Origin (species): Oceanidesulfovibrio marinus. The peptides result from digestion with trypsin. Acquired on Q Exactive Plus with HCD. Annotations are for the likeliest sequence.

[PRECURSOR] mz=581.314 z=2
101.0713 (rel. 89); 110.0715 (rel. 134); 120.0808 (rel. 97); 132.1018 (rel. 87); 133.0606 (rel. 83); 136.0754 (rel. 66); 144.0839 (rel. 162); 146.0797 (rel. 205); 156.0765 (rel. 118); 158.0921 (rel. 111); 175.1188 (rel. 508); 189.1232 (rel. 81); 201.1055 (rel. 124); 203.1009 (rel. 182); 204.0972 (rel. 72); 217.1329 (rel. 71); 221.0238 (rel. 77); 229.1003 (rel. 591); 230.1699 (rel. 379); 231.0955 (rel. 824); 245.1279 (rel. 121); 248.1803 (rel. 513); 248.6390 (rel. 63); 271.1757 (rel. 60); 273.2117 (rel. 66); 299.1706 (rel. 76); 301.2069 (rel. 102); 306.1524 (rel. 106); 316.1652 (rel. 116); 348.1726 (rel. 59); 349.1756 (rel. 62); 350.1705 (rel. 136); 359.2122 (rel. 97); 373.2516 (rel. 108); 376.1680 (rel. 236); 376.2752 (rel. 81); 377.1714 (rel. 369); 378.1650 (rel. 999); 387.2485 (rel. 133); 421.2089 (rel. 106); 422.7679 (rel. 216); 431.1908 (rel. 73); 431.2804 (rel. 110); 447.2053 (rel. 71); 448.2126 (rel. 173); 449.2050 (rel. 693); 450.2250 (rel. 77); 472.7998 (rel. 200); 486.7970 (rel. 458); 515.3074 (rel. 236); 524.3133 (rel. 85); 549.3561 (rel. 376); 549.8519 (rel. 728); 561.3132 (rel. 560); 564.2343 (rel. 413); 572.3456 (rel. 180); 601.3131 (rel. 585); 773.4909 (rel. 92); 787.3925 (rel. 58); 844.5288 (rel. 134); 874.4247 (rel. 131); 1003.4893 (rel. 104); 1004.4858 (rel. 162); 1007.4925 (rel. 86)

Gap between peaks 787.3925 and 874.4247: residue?
That is a gap of 87.0322, so it matches serine (S) (residue mass 87.0320).

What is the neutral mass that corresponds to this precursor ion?
By the relation M = (m/z − 1.00728) × 2, M is 1160.613 Da.

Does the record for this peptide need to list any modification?
Yes, modified as follows: a TMT 6/10/11-plex tag on the N-terminus.

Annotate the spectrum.
175.1188  y1
561.3132  y4
301.2069  b1
601.3131  b4
787.3925  b5
874.4247  b6
158.0921  y1-NH3
271.1757  y2-NH3
273.2117  a1
101.0713  immonium Q
230.1699  whole tag

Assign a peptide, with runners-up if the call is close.
[+229.1629]-AQGDWSIR
Probability: 98%
Not ruled out: none

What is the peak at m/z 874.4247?
m/z 874.4247 is identified as b6, representing the first 6 residues (AQGDWS), charge 1+.

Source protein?
Uncharacterized protein (DQK91_17765, A0A6P1ZCB2), residues 238 to 245.

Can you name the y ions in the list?
y1 and y4.

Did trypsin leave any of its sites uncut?
Zero.